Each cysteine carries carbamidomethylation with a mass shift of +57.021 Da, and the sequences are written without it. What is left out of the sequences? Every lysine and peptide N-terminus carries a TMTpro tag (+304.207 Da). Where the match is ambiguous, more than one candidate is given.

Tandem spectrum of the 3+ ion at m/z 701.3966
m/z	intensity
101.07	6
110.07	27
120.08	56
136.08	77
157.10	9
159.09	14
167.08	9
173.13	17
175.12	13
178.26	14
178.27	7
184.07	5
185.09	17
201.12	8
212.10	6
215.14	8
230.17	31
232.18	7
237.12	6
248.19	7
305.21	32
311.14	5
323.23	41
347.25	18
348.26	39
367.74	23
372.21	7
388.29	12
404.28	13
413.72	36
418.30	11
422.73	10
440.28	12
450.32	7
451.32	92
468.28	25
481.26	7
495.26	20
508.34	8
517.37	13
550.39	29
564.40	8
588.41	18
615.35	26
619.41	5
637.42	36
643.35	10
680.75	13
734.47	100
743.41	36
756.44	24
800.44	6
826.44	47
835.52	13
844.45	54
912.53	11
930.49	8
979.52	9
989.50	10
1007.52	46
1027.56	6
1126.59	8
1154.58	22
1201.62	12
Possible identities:
  YFQTYFLTPSVK [confident]
Matched intensity: 61%
Measured neutral mass: 2101.168 Da
Order not shown by the fragments: none
Explained peaks: y4 (734.47); y1 (451.32); immonium Y (136.08); immonium F (120.08); b4 (844.45); b4-H2O (826.44); b5 (1007.52); y3 (637.42); b3 (743.41); cleaved tag (305.21); y2 (550.39); b2 (615.35); b1 (468.28); y4²⁺ (367.74); b6 (1154.58); internal PS (185.09); y5 (835.52); a1 (440.28); b5-H2O (989.50); internal PS-H2O (167.08); internal PS-CO (157.10); a5 (979.52); internal LT (215.14); a6 (1126.59); immonium Q (101.07); internal YF (311.14); y3-H2O (619.41)

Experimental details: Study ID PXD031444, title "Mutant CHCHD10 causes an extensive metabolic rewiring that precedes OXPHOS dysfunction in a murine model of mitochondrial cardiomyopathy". Organism: Mus musculus. Sample details: material: heart. Digestion: trypsin. How were the spectra acquired? On Orbitrap Fusion Lumos, using HCD.